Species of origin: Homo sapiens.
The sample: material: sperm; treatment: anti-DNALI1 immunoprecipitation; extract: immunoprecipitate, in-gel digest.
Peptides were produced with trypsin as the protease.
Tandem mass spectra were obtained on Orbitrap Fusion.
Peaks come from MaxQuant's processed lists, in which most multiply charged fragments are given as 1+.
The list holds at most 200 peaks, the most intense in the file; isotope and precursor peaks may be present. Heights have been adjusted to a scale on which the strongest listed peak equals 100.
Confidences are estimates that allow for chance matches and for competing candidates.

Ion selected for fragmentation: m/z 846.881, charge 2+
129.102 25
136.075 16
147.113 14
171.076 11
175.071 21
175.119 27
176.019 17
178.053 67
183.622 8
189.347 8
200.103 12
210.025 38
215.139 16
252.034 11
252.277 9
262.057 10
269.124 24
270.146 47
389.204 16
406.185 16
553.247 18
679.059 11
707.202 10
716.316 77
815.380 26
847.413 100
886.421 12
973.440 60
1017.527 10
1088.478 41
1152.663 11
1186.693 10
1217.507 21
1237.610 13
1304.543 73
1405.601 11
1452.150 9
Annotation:
* 175.119 = y(1) +R
* 406.185 = y(3) +C(+57.02)A
* 553.247 = y(4) +F
* 716.316 = y(5) +Y
* 815.380 = y(6) +V
* 886.421 = y(7) +A
* 973.440 = y(8) +S
* 1088.478 = y(9) +D
* 1217.507 = y(10) +E
* 1304.543 = y(11) +S
* 1405.601 = y(12) +T
* 175.071 = b(2) +SS
* 389.204 = b(4) +LT
* 270.146 = b(3)-H2O
* 215.139 = int. LT
* 136.075 = immonium Y
Potential peptides:
  SSLTSEDSAVYFC(+57.02)AR [99%]
Monoisotopic mass: 1691.7461 Da | Precursor neutral mass: 1691.747 Da | Specificity: one end was not made by the enzyme